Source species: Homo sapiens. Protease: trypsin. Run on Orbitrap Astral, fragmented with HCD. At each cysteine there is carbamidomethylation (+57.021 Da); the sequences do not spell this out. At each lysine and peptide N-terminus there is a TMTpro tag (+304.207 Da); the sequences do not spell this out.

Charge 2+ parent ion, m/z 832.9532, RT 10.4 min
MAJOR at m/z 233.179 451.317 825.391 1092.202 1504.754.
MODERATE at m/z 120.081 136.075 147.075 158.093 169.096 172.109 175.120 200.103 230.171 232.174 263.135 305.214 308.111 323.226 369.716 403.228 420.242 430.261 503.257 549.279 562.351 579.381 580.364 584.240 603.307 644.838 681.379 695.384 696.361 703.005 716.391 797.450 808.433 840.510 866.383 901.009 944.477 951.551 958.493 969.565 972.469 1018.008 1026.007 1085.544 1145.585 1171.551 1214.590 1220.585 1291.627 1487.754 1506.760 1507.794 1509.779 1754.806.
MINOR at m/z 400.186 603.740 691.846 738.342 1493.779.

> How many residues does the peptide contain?
The peptide has 8 residues.

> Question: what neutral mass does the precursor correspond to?
It comes to 1663.892 Da, via (m/z − 1.00728) × 2.

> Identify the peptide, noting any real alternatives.
- DEFEFLEK, confident, 99%

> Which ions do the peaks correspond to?
120.081 = imm. F | 305.214 = cleaved tag | 420.242 = b1+ | 451.317 = y1+ | 549.279 = b2+ | 562.351 = y2-H2O+ | 580.364 = y2+ | 696.361 = b3+ | 825.391 = b4+ | 840.510 = y4+ | 951.551 = y5-H2O+ | 969.565 = y5+ | 972.469 = b5+ | 1085.544 = b6+ | 1214.590 = b7+

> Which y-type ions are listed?
y1, y2, y4 and y5.